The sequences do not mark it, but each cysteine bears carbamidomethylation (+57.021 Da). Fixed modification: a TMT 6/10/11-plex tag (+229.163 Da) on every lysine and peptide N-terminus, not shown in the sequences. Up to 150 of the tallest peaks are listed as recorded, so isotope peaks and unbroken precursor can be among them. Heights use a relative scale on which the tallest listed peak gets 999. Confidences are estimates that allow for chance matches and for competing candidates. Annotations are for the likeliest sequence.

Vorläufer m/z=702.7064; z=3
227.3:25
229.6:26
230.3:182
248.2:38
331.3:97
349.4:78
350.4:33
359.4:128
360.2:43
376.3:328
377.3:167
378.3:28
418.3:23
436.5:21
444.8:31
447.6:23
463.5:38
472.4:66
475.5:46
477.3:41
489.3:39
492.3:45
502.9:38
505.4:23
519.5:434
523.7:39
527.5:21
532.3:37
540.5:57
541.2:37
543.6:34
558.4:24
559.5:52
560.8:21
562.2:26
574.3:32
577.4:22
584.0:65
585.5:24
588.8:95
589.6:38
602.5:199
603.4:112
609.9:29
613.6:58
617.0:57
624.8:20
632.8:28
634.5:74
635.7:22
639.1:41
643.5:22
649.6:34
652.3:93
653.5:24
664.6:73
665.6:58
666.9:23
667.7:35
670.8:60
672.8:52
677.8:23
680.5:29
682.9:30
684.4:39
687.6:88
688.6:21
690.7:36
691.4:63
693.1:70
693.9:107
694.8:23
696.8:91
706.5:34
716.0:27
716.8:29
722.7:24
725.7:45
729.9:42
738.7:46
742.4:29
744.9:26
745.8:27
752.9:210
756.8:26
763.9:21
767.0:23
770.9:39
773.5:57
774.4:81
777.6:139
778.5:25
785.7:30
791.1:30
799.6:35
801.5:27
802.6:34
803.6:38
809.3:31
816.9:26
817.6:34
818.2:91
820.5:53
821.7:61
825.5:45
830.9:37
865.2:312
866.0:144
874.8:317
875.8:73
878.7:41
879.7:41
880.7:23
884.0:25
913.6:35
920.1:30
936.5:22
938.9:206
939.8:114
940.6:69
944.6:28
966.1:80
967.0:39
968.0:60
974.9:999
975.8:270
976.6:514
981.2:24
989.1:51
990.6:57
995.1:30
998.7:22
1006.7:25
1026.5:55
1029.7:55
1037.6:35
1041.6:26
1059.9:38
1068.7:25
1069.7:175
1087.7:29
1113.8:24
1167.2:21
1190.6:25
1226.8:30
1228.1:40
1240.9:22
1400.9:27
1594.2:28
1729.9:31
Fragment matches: 376.3 [y1] | 527.5 [y2] | 825.5 [y5] | 1037.6 [y7] | 519.5 [y7^2] | 1400.9 [y10] | 774.4 [y11^2] | 818.2 [y12^2] | 874.8 [y13^2] | 359.4 [b1] | 472.4 [b2] | 559.5 [b3] | 706.5 [b4] | 777.6 [b5] | 1069.7 [b7] | 331.3 [a1] | 696.8 [parent-H2O^3] | 360.2 [b1+i] | 778.5 [b5+i]
Rank 1: EISFAYEVLSNPEK and a sodium ion in place of a proton (+21.982 Da), position not fixed by the fragments
Confidence: fairly high, 90%
Protein match: DnaJ homolog subfamily A member 2 (Dnaja2, Q9QYJ0) | Species: Mus musculus | Neutral mass: 2105.097 Da

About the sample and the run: The biological material was derived from Mus musculus. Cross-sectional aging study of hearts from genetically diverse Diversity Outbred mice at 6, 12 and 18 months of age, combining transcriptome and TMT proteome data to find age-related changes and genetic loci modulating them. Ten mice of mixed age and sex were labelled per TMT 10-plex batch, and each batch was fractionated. Conditions of this sample: strain: Diversity Outbred; material: heart; mixed in run: 10 mice of ages 6, 12 and 18 months, both sexes. Peptides were produced with trypsin as the protease. Fragmentation by CID; spectra measured on Orbitrap Fusion. Fragments were measured at unit resolution, so match them within 0.5 m/z.